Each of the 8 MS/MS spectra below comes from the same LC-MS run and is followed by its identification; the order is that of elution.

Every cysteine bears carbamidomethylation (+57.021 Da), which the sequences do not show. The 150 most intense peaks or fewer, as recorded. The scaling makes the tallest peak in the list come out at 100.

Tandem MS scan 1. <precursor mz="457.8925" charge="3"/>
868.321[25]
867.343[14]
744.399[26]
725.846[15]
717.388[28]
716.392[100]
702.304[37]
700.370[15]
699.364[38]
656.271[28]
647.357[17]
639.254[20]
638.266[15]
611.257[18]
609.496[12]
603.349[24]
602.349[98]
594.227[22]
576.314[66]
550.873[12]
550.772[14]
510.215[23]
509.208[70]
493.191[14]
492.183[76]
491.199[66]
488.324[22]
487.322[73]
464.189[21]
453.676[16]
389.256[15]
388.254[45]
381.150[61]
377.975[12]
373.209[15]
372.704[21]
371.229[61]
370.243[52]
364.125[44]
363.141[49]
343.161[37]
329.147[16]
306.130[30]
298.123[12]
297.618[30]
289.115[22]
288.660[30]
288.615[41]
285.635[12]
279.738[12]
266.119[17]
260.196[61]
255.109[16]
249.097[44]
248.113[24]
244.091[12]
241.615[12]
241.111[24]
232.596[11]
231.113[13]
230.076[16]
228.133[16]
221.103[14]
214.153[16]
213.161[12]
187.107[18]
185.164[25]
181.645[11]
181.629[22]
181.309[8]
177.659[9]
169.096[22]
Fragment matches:
  228.133 int(VQ)
  230.076 int(ND)
  244.091 int(DQ)
  248.113 b2-H2O
  249.097 b2-NH3
  255.109 b4(2+)
  260.196 y2
  329.147 int(NDV)
  343.161 int(DVQ)
  363.141 b3-H2O
  364.125 b3-NH3
  370.243 y3-H2O
  371.229 y3-NH3
  381.150 b3
  388.254 y3
  389.256 y3 13C
  487.322 y4
  488.324 y4 13C
  491.199 b4-H2O
  492.183 b4-NH3
  493.191 b4-NH3 13C
  509.208 b4
  510.215 b4 13C
  602.349 y5
  603.349 y5 13C
  638.266 b5-H2O
  639.254 b5-NH3
  656.271 b5
  699.364 y6-NH3
  700.370 y6-NH3 13C
  716.392 y6
  867.343 b7-H2O
  868.321 b7-NH3
Call: QHDQFNDVQIK - 0.99
Modifications: none
Formula: C59H90N18O20
Calculated mass: 1370.6579 Da
Bond coverage: 7 of 10
Precursor neutral mass: 1370.656 Da
Order not fixed by the main ion series: Q1-D3, I10-K11

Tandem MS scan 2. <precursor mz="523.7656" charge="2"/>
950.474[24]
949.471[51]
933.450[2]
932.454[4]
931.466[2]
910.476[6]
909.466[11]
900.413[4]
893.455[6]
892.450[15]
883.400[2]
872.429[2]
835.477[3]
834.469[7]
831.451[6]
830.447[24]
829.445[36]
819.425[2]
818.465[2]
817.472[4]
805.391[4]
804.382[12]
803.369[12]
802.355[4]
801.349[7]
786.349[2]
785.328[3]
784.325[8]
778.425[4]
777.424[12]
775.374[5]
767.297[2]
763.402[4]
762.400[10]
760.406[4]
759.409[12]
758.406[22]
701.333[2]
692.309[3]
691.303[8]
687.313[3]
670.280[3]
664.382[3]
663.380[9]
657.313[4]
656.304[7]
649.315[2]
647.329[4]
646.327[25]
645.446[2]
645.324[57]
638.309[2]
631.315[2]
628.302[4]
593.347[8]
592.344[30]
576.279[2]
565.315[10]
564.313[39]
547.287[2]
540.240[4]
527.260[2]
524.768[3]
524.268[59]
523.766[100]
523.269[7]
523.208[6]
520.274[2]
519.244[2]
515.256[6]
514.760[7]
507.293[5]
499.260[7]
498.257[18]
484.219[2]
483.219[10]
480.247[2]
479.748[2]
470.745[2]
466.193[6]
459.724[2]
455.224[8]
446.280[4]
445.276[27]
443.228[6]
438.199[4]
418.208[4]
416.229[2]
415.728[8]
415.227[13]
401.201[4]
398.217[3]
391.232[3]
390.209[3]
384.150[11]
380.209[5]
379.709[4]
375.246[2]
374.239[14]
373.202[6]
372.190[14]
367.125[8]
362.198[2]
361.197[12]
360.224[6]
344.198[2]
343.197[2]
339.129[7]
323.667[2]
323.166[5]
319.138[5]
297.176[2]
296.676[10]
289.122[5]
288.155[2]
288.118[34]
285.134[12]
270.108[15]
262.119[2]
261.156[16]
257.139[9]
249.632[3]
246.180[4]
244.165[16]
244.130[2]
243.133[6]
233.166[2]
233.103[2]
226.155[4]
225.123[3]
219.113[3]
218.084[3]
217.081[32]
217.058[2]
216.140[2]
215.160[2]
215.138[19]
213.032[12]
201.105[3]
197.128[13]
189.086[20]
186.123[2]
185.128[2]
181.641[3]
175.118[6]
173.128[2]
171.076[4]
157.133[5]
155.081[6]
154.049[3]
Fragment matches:
  226.155 y2-H2O
  244.165 y2
  257.139 a2
  285.134 b2
  380.209 b3-H2O
  391.232 y3
  398.217 b3
  499.260 a4
  514.760 p-H2O(2+)
  515.256 p-NH3(2+)
  520.274 y4
  523.766 p(2+)
  524.268 p(2+) 13C
  524.768 p(2+) 13C2
  527.260 b4
  628.302 a5
  649.315 y5
  656.304 b5
  657.313 b5 13C
  762.400 y6
  763.402 y6 13C
  775.374 a6
  803.369 b6
  872.429 a7
  892.450 y7-NH3
  893.455 y7-NH3 13C
  900.413 b7
  909.466 y7
  910.476 y7 13C
Call: HFLEEFPK - 0.90
Modifications: none
Formula: C51H71N11O13
Calculated mass: 1045.5233 Da
Bond coverage: 7 of 7
Precursor neutral mass: 1045.517 Da
Order not fixed by the main ion series: none
Further peaks fit a co-eluting peptide: SEAIFHWR, charge 2, m/z 523.26; its peaks: y1 175.118, b2 217.081, b3 288.118, y2 361.197, b4 401.201, y3 498.257, y4 645.324, y5 758.406, y6 829.445

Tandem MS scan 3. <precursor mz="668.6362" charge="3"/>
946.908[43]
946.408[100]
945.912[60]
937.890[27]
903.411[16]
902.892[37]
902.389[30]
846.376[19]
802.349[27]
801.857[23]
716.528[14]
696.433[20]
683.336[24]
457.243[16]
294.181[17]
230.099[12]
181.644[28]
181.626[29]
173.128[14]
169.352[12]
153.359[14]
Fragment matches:
  173.128 a2
  294.181 y2
  457.243 y3
  683.336 y5
  801.857 y13(2+)
  902.389 y15(2+)
  902.892 y15(2+) 13C
  945.912 y16(2+)
  946.408 y16(2+) 13C
  946.908 y16(2+) 13C2
Call: ISNSAEDDFGREPEYFK - 0.90
Modifications: none
Formula: C88H126N22O32
Calculated mass: 2002.8908 Da
Bond coverage: 6 of 16
Precursor neutral mass: 2002.887 Da
Order not fixed by the main ion series: N3-S4, A5-E12, P13-E14, F16-K17

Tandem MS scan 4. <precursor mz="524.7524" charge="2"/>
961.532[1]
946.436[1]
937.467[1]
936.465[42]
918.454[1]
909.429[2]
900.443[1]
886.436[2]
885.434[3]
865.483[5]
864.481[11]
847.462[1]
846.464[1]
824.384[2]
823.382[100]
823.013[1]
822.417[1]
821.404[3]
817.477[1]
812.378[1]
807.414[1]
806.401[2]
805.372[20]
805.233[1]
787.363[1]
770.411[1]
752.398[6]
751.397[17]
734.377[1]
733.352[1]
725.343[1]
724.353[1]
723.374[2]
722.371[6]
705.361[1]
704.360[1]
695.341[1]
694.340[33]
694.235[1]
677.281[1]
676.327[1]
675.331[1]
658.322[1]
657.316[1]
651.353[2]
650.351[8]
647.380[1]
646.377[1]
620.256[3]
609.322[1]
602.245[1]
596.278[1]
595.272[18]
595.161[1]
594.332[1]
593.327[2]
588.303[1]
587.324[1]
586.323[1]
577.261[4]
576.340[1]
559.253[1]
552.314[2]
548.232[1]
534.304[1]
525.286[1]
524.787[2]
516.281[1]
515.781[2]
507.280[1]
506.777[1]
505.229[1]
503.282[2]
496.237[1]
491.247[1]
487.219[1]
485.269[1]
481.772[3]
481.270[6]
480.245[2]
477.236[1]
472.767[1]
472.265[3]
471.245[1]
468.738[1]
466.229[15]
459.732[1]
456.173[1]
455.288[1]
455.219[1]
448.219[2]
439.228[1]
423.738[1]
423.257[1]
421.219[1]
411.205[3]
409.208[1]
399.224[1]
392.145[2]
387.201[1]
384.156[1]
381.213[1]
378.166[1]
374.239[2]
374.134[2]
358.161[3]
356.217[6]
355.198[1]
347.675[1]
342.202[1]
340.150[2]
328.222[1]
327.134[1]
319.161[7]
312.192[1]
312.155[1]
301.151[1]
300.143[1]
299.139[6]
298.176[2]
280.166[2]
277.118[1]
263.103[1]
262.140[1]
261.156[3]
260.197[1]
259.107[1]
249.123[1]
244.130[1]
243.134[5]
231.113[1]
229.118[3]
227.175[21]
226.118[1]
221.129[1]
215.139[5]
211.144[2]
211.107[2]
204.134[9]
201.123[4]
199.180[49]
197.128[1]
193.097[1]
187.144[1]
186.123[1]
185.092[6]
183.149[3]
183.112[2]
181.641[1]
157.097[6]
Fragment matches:
  244.130 y2-H2O
  262.140 y2
  299.139 a2
  300.143 a2 13C
  327.134 b2
  409.208 y3
  456.173 b3
  480.245 y4
  593.327 y5
  594.332 y5 13C
  704.360 y6-H2O
  705.361 y6-H2O 13C
  722.371 y6
  723.374 y6 13C
  787.363 b6
  885.434 y7
  886.436 y7 13C
Call: YYELAFDK - 0.90
Modifications: none
Formula: C51H69N9O15
Calculated mass: 1047.4913 Da
Bond coverage: 6 of 7
Precursor neutral mass: 1047.490 Da
Order not fixed by the main ion series: D7-K8

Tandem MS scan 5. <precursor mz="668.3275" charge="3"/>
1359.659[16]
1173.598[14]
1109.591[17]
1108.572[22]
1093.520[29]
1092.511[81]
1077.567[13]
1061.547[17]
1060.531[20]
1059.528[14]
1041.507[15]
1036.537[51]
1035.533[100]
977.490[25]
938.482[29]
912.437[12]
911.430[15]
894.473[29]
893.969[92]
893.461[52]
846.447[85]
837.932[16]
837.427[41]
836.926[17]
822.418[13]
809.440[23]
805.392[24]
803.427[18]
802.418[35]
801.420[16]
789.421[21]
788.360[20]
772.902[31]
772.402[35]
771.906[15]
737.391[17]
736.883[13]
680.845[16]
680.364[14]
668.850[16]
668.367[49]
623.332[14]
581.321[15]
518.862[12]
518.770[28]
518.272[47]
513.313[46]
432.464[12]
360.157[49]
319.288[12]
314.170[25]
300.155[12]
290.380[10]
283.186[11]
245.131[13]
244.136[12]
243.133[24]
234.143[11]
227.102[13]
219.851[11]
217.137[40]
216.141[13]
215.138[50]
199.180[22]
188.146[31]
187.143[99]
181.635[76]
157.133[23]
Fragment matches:
  157.133 a2
  234.143 y2
  518.272 y9(2+)
  518.770 y9(2+) 13C
  788.360 b8-NH3
  809.440 y7
  938.482 y8
  1035.533 y9
  1036.537 y9 13C
Call: ALSGNSQFYPEEVTFVSK - 0.90
Modifications: none
Formula: C91H135N21O30
Calculated mass: 2001.9684 Da
Bond coverage: 4 of 17
Precursor neutral mass: 2001.961 Da
Order not fixed by the main ion series: A1-Y9, E12-V16, S17-K18

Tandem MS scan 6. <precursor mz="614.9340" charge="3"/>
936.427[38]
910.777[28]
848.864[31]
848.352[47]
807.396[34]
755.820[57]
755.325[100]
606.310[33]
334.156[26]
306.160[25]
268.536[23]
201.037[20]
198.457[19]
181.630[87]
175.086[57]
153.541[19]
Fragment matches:
  306.160 a2
  334.156 b2
  606.310 y4
  755.325 y12(2+)
  755.820 y12(2+) 13C
  807.396 y6
  936.427 y7
Call: FWSFDSHESNWCLK - 0.90
Modifications: only the fixed ones
Formula: C85H111N21O24S
Calculated mass: 1841.7832 Da
Bond coverage: 4 of 13
Precursor neutral mass: 1841.780 Da
Order not fixed by the main ion series: F1-W2, S3-H7, S9-N10, W11-K14

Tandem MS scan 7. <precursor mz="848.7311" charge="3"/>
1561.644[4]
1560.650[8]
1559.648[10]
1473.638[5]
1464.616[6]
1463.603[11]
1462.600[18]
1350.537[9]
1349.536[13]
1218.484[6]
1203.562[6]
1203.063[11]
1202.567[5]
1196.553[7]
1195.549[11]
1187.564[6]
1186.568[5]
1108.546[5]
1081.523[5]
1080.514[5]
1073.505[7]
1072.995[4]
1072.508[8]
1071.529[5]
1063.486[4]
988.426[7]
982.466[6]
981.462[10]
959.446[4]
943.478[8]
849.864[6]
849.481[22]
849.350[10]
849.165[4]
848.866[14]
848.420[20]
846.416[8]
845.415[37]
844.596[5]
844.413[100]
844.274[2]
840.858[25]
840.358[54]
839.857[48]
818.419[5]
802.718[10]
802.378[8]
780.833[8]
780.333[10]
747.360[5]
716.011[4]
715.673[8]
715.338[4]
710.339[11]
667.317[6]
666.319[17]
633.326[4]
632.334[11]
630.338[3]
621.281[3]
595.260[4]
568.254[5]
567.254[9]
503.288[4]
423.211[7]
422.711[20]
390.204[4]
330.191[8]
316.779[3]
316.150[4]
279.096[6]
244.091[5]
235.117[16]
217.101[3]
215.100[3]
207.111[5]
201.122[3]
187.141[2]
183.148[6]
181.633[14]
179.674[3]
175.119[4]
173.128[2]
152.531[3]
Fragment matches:
  175.119 y1
  316.150 int(SLD)
  390.204 y3
  422.711 y7(2+)
  423.211 y7(2+) 13C
  503.288 y4
  567.254 b5
  568.254 b5 13C
  632.334 y5
  666.319 b6
  667.317 b6 13C
  747.360 y6
  844.413 y7
  845.415 y7 13C
  846.416 y7 13C2
  943.478 y8
  981.462 b9
  982.466 b9 13C
  1063.486 b10-NH3
  1071.529 y9
  1080.514 b10
  1081.523 b10 13C
  1186.568 y10
  1187.564 y10 13C
  1195.549 b11
  1196.553 b11 13C
  1473.638 b13
Call: DSHNLVSLDVDYDQVPDEIQSR - 0.99
Modifications: none
Formula: C107H166N30O42
Calculated mass: 2543.1776 Da
Bond coverage: 14 of 21
Precursor neutral mass: 2543.171 Da
Order not fixed by the main ion series: D1-L5, S7-D9, Q20-S21
Further peaks fit a co-eluting peptide: HPLMDDYDWYWR, charge 2, m/z 848.86; its peaks: b2 235.117, y4 710.339, y6 988.426, y8 1218.484, y10 1462.600, y11 1559.648

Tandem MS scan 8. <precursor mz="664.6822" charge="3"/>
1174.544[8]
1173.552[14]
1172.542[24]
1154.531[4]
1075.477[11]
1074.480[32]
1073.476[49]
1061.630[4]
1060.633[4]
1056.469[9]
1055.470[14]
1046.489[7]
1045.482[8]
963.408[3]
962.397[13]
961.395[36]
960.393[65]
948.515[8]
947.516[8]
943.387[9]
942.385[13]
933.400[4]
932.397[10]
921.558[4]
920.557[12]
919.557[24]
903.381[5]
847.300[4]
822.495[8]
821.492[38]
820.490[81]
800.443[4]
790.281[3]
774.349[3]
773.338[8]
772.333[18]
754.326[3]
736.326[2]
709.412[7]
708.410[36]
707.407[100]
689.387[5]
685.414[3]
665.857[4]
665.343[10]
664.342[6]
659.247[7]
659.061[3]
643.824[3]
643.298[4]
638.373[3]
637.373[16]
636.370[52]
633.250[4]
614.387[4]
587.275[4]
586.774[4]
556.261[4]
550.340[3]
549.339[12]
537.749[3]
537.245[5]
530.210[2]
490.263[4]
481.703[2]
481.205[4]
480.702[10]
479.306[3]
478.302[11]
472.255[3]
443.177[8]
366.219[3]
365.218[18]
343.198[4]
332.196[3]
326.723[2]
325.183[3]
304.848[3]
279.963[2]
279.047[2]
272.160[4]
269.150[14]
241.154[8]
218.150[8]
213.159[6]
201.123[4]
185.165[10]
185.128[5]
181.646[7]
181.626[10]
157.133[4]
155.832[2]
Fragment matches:
  157.133 int(LA-CO)
  185.128 int(LA)
  185.165 int(LV-CO)
  201.123 y2-NH3
  213.159 int(LV)
  218.150 y2
  272.160 int(LAS)
  332.196 int(ALF)
  343.198 int(LASA)
  365.218 y3
  366.219 y3 13C
  443.177 int(PTED)
  478.302 y4
  479.306 y4 13C
  530.210 int(PTEDS)
  549.339 y5
  550.340 y5 13C
  556.261 b5
  636.370 y6
  637.373 y6 13C
  638.373 y6 13C2
  643.298 b6
  659.247 int(PTEDSE)
  689.387 y7-H2O
  707.407 y7
  708.410 y7 13C
  709.412 y7 13C2
  754.326 b7-H2O
  772.333 b7
  773.338 b7 13C
  820.490 y8
  821.492 y8 13C
  822.495 y8 13C2
  903.381 b8
  919.557 y9
  920.557 y9 13C
  921.558 y9 13C2
  932.397 a9
  933.400 a9 13C
  942.385 b9-H2O
  943.387 b9-H2O 13C
  960.393 b9
  961.395 b9 13C
  962.397 b9 13C2
  963.408 b9 13C3
  1045.482 a10
  1046.489 a10 13C
  1055.470 b10-H2O
  1056.469 b10-H2O 13C
  1073.476 b10
  1074.480 b10 13C
  1075.477 b10 13C2
  1154.531 b11-H2O
  1172.542 b11
  1173.552 b11 13C
Call: LPTEDSEMGLVLASALFAK - 0.95
Modifications: none
Formula: C89H146N20O29S
Calculated mass: 1991.0285 Da
Bond coverage: 13 of 18
Precursor neutral mass: 1991.025 Da
Order not fixed by the main ion series: L1-D5, A18-K19

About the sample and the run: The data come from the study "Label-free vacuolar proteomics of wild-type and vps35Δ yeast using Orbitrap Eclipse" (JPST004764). The sample analysed here came from Saccharomyces cerevisiae. The study asks which proteins, especially retromer cargoes, accumulate in the vacuole when the retromer subunit Vps35 is missing. Vacuoles were isolated from wild-type and vps35 deletion budding yeast grown to stationary phase and compared by label-free proteomics. Experimental condition: strain: BY4741; material: isolated vacuoles; genotype: vps35 deletion; time: stationary phase. Digest: trypsin. Which instrument and fragmentation? Orbitrap Eclipse and HCD.